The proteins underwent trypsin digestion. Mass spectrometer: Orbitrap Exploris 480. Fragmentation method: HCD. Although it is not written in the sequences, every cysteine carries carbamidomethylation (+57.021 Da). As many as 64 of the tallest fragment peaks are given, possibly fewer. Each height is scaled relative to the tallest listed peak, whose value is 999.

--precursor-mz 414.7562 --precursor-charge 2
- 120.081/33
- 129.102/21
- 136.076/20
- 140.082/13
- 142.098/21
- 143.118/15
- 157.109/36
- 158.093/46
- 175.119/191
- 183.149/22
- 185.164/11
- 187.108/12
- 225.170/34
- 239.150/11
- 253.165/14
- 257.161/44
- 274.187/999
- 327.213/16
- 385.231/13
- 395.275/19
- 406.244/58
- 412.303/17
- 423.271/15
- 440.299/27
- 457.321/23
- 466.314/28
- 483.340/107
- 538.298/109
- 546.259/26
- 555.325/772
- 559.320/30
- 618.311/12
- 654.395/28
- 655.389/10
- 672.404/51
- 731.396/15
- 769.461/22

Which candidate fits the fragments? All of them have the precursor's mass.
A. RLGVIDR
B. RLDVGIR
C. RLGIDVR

Answer: C
b and y ions that find a matching peak: 5 for A, 4 for B and 8 for C.

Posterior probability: 99%
Fragment assignments: y1-H2O = 157.109 | y1-NH3 = 158.093 | y1 = 175.119 | b2-NH3 = 253.165 | y2-NH3 = 257.161 | y2 = 274.187 | b3 = 327.213 | parent-NH3²⁺ = 406.244 | a4 = 412.303 | b4-NH3 = 423.271 | b4 = 440.299 | b5-NH3 = 538.298 | b5 = 555.325 | y5 = 559.320 | b6 = 654.395 | y6 = 672.404